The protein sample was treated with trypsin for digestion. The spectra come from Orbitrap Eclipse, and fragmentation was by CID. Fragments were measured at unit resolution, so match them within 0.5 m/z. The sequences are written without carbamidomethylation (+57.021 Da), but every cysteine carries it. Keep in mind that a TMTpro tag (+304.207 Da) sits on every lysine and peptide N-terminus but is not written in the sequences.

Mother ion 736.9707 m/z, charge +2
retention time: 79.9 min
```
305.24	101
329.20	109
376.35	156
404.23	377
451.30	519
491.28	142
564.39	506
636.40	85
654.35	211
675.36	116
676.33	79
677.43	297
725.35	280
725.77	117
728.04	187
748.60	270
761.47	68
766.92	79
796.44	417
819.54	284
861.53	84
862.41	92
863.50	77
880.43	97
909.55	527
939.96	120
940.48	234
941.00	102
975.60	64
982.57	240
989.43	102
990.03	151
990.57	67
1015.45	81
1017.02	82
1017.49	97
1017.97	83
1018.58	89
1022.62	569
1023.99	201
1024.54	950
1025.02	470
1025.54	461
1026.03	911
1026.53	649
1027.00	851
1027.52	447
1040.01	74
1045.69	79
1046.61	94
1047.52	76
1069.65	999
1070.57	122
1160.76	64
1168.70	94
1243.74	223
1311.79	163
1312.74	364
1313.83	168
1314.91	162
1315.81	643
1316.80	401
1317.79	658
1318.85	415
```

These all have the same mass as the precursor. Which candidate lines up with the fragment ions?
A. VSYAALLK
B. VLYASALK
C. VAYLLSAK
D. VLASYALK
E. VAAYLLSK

VSYAALLK, choice A. For the b and y ions, the match counts are 14 for A, 6 for B, 4 for C, 7 for D and 4 for E.

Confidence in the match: almost certain
Interpreted peaks: a(1) 376.35; b(1) 404.23; y(1) 451.30; b(2) 491.28; y(2) 564.39; b(3)-H2O 636.40; b(3) 654.35; y(3) 677.43; b(4) 725.35; parent-H2O++ 728.04; y(4) 748.60; b(5) 796.44; y(5) 819.54; b(6) 909.55; y(6) 982.57; b(7) 1022.62; y(7) 1069.65; y(7) iso1 1070.57